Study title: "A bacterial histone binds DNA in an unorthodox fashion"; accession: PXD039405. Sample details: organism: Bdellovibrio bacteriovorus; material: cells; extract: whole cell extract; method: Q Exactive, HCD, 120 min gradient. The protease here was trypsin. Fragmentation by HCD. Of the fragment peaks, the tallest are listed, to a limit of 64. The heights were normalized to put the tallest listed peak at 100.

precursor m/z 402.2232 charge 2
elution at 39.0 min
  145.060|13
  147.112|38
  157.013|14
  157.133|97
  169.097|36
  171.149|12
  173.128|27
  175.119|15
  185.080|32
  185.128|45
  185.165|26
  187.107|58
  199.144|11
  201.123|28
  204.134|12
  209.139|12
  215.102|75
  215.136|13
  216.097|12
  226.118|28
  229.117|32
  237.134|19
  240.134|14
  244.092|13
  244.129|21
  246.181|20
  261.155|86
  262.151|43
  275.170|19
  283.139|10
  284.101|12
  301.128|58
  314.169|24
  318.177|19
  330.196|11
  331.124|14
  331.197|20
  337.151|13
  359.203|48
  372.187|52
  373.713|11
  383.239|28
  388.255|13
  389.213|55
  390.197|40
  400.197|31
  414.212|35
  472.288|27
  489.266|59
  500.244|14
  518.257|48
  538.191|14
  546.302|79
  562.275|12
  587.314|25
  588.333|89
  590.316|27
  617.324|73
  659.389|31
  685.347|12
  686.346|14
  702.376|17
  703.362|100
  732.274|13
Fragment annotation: 147.11 y1, 246.18 y2, 383.24 y3, 546.30 y4, 659.39 y5, 330.20 y5++, 373.71 y6++, 145.06 b2, 240.13 b3-H2O
Potential peptides:
#1 GSLYHVK (strong)
Mods: none | Molecular formula: C37H58N10O10 | Mass error: -2.4 ppm | Bonds covered: 6 of 6 | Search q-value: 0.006 | From protein: Valine--tRNA ligase (valS, Q6MQK8) | Protein's organism: Bdellovibrio bacteriovorus
Probable second peptide in the scan: VDVVENK, charge 2, m/z 401.72; its peaks: 215.10 b2, 261.16 y2, 314.17 b3, 390.20 y3, 489.27 y4, 588.33 y5, 703.36 y6